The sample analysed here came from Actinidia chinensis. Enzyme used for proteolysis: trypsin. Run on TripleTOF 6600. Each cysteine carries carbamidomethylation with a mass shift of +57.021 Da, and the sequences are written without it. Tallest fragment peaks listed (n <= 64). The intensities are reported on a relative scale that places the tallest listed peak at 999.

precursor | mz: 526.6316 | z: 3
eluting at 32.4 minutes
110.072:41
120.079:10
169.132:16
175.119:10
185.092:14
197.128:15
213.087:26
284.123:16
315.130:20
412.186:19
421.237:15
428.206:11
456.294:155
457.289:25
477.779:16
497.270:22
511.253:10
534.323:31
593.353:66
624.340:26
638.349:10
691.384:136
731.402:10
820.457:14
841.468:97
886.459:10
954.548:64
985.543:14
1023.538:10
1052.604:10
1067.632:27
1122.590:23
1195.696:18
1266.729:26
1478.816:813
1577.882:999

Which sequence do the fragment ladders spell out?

The precursor ion (m/z 526.6316, charge 3+) has a neutral mass of 1576.873 Da.

The y ions, taken from the C-terminus, build up from water plus a proton (19.018):
y1 175.119: +156.101 = R
y? 456.294: +281.175 = an unassigned stretch
y? 593.353: +137.059 = H
y? 841.468: +248.115 = a gap, perhaps F + T
y? 954.548: +113.080 = L/I
y? 1067.632: +113.084 = L/I
y? 1195.696: +128.064 = Q
y? 1266.729: +71.033 = A
y? 1478.816: +212.087 = a gap, perhaps D + P
Beyond the last y ion, up to the whole peptide (MH+): 99.06 = V

In the b series, reading runs from the N-terminus and begins at a proton (1.007):
b2 197.128: +196.121 = a gap, perhaps P + V
b? 511.253: +314.125 = a gap, perhaps Q + W
b? 624.340: +113.087 = L/I
b? 985.543: +361.203 = an unassigned stretch
b? 1122.590: +137.047 = H

b 197.128 plus y 1478.816 differs from the neutral mass plus two protons by 97.06 = P
b 197.128 plus y 1266.729 differs from the neutral mass plus two protons by 115.03 = D

The steps fix VPDAQLL{248.115}H{281.175}R, where a mass stands for residues that they leave open. L = Leu or Ile.

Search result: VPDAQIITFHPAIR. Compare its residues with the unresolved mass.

The gap of 248.115 is TF, calculated 248.116.
The gap of 281.175 is PAI, calculated 281.174.
Peptide mass: 1576.873 Da (calculated).

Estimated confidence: confident
Fragment annotation: 175.119 (y1), 456.294 (y4), 593.353 (y5), 841.468 (y7), 421.237 (y7(2+)), 954.548 (y8), 477.779 (y8(2+)), 1067.632 (y9), 534.323 (y9(2+)), 1195.696 (y10), 1266.729 (y11), 691.384 (y12(2+)), 1478.816 (y13), 197.128 (b2), 511.253 (b5), 624.340 (b6), 985.543 (b9), 1122.590 (b10), 731.402 (y13-NH3(2+)), 820.457 (b8-H2O), 169.132 (a2), 1577.882 (p), 185.092 (internal PD-CO), 213.087 (internal PD), 284.123 (internal PDA), 315.130 (internal DAQ), 412.186 (internal PDAQ), 638.349 (internal PDAQII), 110.072 (imm(H)), 120.079 (imm(F))